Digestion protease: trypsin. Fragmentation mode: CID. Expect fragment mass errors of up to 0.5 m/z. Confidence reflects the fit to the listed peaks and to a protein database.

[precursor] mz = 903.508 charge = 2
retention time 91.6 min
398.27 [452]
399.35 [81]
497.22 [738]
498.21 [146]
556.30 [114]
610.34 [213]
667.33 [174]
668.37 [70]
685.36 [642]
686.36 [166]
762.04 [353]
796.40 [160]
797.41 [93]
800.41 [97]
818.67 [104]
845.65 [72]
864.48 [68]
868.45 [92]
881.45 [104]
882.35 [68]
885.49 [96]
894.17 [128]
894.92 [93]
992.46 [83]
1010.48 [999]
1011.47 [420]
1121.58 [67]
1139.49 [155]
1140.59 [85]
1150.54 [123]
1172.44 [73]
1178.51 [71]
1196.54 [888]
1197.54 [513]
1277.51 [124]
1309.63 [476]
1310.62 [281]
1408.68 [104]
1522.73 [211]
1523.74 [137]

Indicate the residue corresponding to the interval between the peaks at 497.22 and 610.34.
Here the gap is 113.12, a match for leucine or isoleucine (L/I) with its residue mass of 113.08.

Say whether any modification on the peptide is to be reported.
Yes - carbamidomethylation on the N-terminus.

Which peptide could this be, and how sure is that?
(+57.02)-IINVIGEPIDERGPVK
Reliability: high

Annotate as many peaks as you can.
y9: 1010.48
y11: 1196.54
b4: 497.22
y6: 685.36
y11 M+1: 1197.54
y12: 1309.63
b3: 398.27
y9 M+1: 1011.47
y14(2+): 762.04
y12 M+1: 1310.62
b5: 610.34
y14: 1522.73
b6: 667.33
y6 M+1: 686.36
b7: 796.40
y10: 1139.49
b4 M+1: 498.21
y14 M+1: 1523.74
y5: 556.30
y13: 1408.68
y15(2+): 818.67
y7: 800.41
b7 M+1: 797.41
y10 M+1: 1140.59
y9-18: 992.46
b3 M+1: 399.35
y11-18: 1178.51
b10: 1121.58